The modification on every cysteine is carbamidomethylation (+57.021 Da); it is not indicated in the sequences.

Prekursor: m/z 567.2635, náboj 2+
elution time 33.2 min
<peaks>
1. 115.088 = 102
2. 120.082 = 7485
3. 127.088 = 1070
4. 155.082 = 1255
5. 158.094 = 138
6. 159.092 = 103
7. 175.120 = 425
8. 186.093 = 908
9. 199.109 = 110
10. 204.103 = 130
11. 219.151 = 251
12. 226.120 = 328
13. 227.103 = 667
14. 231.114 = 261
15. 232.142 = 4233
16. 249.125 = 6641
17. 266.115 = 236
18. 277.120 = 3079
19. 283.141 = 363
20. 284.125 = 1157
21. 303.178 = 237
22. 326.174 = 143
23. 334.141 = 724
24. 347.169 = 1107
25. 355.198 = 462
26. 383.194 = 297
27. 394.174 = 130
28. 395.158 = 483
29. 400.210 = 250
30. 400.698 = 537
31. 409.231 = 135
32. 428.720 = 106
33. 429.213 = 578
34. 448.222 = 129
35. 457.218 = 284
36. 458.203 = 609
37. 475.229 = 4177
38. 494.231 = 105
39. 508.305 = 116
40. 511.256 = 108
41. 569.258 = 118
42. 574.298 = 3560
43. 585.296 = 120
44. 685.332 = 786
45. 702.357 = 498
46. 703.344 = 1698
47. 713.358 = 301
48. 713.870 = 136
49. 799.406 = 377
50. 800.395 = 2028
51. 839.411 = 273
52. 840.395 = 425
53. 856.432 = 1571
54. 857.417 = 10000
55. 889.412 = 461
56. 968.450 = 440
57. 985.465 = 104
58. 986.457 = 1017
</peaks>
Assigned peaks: y8 = 857.417; imm. F = 120.082; a2 = 249.125; y2 = 232.142; y4 = 475.229; y5 = 574.298; b2 = 277.120; y7 = 800.395; y6 = 703.344; int(GP) = 155.082; int(EGP) = 284.125; y3 = 347.169; int(GP-CO) = 127.088; y9 = 986.457; y6-H2O = 685.332; b3 = 334.141; int(PQ(+0.98)) = 227.103; y4-NH3 = 458.203; y8++ = 429.213; y7++ = 400.698; y9-H2O = 968.450; y8-NH3 = 840.395; y1 = 175.120; int(GPQ(+0.98)V) = 383.194; y4-H2O = 457.218; y8-H2O = 839.411; int(EGP-H2O) = 266.115; int(PQ(+0.98)V) = 326.174; y1-NH3 = 158.094; int(PQ(+0.98)VQD) = 569.258; int(PQ(+0.98)-CO) = 199.109
Candidate sequences:
  FEGPQ(+0.98)VQDGR, 99%
Mods: deamidation on Q5
Molecular formula: C48H72N14O18
Mass error: -2.2 ppm
Backbone bonds with an ion: 9 of 9
From protein: Galactosylgalactosylxylosylprotein 3-beta-glucuronosyltransferase 3 (B3GAT3, O94766)
Location: 226-235
Organism: Homo sapiens

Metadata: The sample derives from Homo sapiens. Digestion: trypsin. Fragmentation used: HCD.